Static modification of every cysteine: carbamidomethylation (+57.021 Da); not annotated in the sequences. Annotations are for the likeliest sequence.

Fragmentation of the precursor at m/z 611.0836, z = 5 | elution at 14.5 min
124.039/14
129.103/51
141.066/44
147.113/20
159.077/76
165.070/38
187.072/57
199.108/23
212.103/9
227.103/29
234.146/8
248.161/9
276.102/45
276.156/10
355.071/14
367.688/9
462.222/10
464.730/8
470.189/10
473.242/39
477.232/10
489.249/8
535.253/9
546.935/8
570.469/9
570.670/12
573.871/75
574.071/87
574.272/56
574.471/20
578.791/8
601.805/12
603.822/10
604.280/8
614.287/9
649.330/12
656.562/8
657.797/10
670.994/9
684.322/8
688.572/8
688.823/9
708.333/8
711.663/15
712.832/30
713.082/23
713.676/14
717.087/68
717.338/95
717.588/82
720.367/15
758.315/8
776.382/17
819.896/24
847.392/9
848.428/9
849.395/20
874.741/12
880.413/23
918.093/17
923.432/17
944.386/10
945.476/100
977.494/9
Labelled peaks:
y1 +K 147.113
y2 +S 234.146
y4 +DQ 477.232
y6(2+) +EK 367.688
y7 +D 849.395
y8 +K 977.494
y8(2+) 489.249
y10(2+) +TK 603.822
y13(2+) +SEE 776.382
y14(2+) +S 819.896
y14(3+) 546.935
y18(3+) 713.676
y22(3+) 880.413
y23(3+) +E 923.432
y24(5+) +P 573.871
b2 +GE 187.072
y1-18 129.103
y6-17 717.338
a2 159.077
int(EPEN) 470.189
y24(5+) isotope 574.071
y24(5+) 2nd isotope 574.272
y24(5+) 3rd isotope 574.471
Candidate peptides: {"GEPENEEKEENKSSEETKKDEKDQSK": "almost certain, 99%"}
Mods: none
Chemical formula: C122H199N35O56
Theoretical neutral mass: 3050.3800 Da
Matched intensity: 47%
Protein match: Heterochromatin protein 1-binding protein 3 (HP1BP3, Q5SSJ5)
Location: 98-123

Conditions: This sample is of Homo sapiens origin. Recorded for this sample: clinical group: histologically normal; time: adult; material: natural killer cells; extract: SDS-PAGE gel protein fractionation; method: gel fractionation, LTQ Orbitrap Elite; fraction: 10. Peptides were produced with trypsin as the protease. Fragmented by HCD.